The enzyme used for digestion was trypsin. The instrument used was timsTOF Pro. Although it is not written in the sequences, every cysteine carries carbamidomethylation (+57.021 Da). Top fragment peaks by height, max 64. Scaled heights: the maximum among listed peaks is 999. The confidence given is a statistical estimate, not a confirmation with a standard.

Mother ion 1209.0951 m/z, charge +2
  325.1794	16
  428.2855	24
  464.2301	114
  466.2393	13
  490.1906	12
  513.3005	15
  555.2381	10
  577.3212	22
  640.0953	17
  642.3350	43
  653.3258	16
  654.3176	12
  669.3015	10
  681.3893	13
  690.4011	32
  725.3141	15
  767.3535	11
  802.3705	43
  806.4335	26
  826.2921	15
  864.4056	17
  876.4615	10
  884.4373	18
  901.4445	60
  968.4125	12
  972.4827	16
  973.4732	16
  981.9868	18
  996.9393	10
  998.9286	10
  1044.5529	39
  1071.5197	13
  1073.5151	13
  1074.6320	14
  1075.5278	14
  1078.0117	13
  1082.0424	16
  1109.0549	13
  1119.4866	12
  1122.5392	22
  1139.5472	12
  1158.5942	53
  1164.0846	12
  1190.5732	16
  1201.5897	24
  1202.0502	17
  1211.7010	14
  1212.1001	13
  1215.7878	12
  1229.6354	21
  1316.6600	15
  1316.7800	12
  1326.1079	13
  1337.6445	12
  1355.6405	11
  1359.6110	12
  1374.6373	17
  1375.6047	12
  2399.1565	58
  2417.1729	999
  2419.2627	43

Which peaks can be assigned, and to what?
y(3): 464.2301
b(5): 513.3005
y(4): 577.3212
b(6): 642.3350
y(5): 690.4011
b(7): 802.3705
y(7): 876.4615
b(8): 901.4445
b(9): 972.4827
y(9): 1044.5529
y(10): 1158.5942
y(11): 1229.6354
y(12): 1316.6600
b(13)-H2O: 1355.6405
prec: 2417.1729

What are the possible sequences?
LTQLGECVAESANPAADLIWMK
Posterior probability: 0.99

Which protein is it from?
CD166 antigen homolog A-like isoform X1 (LOC113054364, A0A6P6KTT6, Carassius auratus), residues 148 to 169.